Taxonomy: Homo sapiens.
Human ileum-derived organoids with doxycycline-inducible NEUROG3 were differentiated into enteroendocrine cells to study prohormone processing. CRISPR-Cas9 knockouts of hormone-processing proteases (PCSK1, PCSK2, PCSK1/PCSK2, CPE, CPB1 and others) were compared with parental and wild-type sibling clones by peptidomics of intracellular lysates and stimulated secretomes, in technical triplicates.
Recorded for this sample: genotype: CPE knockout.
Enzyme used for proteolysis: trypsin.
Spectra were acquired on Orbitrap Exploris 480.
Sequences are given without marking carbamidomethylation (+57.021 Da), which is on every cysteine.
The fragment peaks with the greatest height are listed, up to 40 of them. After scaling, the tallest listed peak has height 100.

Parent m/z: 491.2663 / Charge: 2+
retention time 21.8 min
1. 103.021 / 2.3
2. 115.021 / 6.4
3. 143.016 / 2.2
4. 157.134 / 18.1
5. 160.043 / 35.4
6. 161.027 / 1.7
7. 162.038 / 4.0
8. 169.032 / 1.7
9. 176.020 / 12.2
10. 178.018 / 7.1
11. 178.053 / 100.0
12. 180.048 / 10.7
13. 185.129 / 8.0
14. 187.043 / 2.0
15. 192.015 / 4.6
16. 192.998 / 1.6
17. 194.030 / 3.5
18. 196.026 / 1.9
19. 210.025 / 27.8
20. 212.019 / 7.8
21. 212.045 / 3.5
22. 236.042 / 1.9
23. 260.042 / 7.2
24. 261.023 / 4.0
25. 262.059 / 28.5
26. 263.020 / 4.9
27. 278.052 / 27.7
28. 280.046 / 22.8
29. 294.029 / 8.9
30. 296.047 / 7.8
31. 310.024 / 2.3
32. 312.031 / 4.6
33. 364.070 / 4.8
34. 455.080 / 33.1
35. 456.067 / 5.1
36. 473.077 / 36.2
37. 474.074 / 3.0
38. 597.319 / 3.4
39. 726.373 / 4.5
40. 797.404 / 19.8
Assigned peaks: 797.404 y7 | 157.134 a2 | 185.129 b2 | 726.373 y6 | 597.319 y5
First choice: ALAETSYVK
Match probability: 0.90
Modified residues: none; Chemical formula: C44H72N10O15; Precursor error: +0.2 ppm; Cleavages seen: 3 of 8; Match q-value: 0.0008; Neutral mass: 980.518 Da